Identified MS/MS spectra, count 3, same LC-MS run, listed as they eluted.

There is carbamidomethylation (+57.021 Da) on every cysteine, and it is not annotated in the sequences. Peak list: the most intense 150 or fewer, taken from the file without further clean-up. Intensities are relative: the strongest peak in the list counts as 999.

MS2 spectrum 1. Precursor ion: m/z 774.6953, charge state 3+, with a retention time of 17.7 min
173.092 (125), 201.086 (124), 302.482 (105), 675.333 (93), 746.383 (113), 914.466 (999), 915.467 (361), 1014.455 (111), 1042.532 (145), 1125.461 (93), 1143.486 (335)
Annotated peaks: [(675.33, "y7"), (746.38, "y8 +A"), (914.47, "y10 +PA"), (1042.53, "y12 +GA"), (201.09, "b2 +AE"), (1014.46, "b10"), (1143.49, "b11 +E"), (1125.46, "b11-H2O"), (173.09, "a2"), (915.47, "y10 M+1")]
Peptide matches:
#1 AESDADRTPAEHGAPAATSAPSGR [fairly high]
Mods: none; Precursor error: +0.4 ppm; Matched intensity: 96%

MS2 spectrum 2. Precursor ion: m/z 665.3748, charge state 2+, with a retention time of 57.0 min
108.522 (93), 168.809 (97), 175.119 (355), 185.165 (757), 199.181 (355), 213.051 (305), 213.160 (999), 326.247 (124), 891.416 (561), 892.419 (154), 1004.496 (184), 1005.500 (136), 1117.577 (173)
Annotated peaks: [(175.12, "y1 +R"), (891.42, "y8"), (1004.50, "y9 +I"), (1117.58, "y10 +L"), (213.16, "b2 +VL"), (326.25, "b3 +L"), (185.17, "a2"), (892.42, "y8 M+1"), (1005.50, "y9 M+1")]
Peptide matches:
#1 VLLIGSEQSVER [fairly high]
Mods: none; Precursor error: +3.8 ppm; Matched intensity: 80%

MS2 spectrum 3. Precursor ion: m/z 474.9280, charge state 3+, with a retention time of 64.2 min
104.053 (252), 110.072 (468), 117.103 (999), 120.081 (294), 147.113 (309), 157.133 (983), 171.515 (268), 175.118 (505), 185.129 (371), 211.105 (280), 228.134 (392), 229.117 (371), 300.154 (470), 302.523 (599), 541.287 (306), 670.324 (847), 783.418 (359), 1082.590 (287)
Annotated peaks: [(175.12, "y1 +R"), (541.29, "y5"), (670.32, "y6 +E"), (783.42, "y7 +L"), (228.13, "b2 +VQ"), (211.11, "b2-NH3"), (300.15, "LDA internal"), (110.07, "imm(H)")]
Peptide matches:
#1 VQLDALLEHTGAR [fairly high]
Mods: none; Precursor error: -0.4 ppm; Matched intensity: 43%

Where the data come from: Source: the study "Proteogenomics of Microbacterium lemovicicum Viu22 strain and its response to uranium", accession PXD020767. The biological material was derived from Microbacterium sp. LEw-1055. Shotgun proteomics of the bacterium Microbacterium lemovicicum Viu22 exposed to 10 µM uranyl nitrate versus an untreated control, sampled at 30 min, 4 h and 24 h. Proteins were identified against a database derived from the strain's complete genome. Sample details: strain: Viu22. Digestion: trypsin. Instrument = Q Exactive HF.